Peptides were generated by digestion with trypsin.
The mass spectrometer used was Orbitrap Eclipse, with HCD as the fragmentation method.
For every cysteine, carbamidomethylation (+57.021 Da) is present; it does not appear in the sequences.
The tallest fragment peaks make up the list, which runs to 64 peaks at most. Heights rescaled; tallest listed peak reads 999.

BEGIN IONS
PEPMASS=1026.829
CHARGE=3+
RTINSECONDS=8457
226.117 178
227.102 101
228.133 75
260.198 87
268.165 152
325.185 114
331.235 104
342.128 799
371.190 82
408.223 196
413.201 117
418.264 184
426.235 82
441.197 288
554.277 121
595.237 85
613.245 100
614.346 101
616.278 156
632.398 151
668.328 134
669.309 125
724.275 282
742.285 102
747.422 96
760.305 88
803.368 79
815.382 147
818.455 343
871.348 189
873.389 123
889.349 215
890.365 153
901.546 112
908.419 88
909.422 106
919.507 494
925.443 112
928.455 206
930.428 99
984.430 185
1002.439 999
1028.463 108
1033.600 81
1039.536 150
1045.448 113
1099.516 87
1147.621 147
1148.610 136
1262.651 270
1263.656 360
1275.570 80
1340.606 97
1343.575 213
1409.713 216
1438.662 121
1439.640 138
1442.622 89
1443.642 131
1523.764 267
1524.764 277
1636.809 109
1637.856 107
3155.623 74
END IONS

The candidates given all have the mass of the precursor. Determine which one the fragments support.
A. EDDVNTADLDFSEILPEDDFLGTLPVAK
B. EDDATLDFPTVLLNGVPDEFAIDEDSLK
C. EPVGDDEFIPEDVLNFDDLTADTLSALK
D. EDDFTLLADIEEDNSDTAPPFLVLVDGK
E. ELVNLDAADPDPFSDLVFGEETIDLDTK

C, that is, EPVGDDEFIPEDVLNFDDLTADTLSALK. Matches among the b and y ions: 0 for A, 2 for B, 18 for C, 0 for D and 0 for E.

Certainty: high, 99%
Assignments: 1002.439 [b9]; 342.128 [internal PED]; 919.507 [y9]; 1263.656 [y12 13C]; 818.455 [y8]; 441.197 [internal PEDV]; 724.275 [b7-H2O]; 1524.764 [y14 13C]; 1262.651 [y12]; 1523.764 [y14]; 1409.713 [y13]; 889.349 [b8]; 1343.575 [b12]; 871.348 [b8-H2O]; 984.430 [b9-H2O]; 418.264 [y4]; 632.398 [y6]; 1147.621 [y11]; 668.328 [internal PEDVLN]; 554.277 [internal PEDVL]; 331.235 [y3]; 742.285 [b7]; 227.102 [b2]; 613.245 [b6]; 747.422 [y7]; 1442.622 [b13]; 260.198 [y2]; 595.237 [b6-H2O]; 228.133 [internal LN]